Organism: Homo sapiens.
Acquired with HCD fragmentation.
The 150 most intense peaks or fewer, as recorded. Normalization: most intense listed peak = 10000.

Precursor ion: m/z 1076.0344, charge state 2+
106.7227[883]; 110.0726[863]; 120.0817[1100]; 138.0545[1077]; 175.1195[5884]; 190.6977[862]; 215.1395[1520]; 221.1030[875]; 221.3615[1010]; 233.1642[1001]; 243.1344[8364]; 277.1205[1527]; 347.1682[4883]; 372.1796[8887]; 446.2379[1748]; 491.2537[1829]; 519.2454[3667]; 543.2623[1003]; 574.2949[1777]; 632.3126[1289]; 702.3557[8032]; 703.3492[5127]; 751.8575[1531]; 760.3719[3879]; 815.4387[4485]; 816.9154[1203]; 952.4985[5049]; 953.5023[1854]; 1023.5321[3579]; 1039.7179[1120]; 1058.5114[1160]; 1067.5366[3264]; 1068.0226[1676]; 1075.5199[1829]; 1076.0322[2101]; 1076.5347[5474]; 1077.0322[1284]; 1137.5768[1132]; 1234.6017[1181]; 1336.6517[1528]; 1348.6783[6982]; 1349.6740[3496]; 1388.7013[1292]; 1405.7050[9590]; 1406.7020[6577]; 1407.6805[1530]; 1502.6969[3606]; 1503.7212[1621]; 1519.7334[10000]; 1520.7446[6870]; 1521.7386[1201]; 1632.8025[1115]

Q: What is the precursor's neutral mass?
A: 2150.054 Da, which is the difference m/z − 1.00728 multiplied by 2.

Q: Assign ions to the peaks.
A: 175.1195 [y1+], 347.1682 [y3+], 446.2379 [y4+], 574.2949 [y5+], 702.3557 [y6+], 815.4387 [y7+], 952.4985 [y8+], 1023.5321 [y9+], 1137.5768 [y10+], 1348.6783 [y12+], 1405.7050 [y13+], 703.3492 [y13++], 1519.7334 [y14+], 760.3719 [y14++], 816.9154 [y15++], 243.1344 [b2+], 372.1796 [b3+], 519.2454 [b4+], 1234.6017 [y11-NH3+], 1502.6969 [y14-NH3+], 751.8575 [y14-NH3++], 215.1395 [a2+], 491.2537 [a4+], 1076.0322 [parent++], 277.1205 [internal EF], 110.0726 [imm H], 120.0817 [imm F], 953.5023 [y8+ iso1], 1349.6740 [y12+ iso1], 1406.7020 [y13+ iso1], 1520.7446 [y14+ iso1], 1521.7386 [y14+ iso2]

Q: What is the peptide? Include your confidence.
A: LEEFINGPNNAHIQQVGDR (prob. 99%)

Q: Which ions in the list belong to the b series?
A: b2, b3 and b4.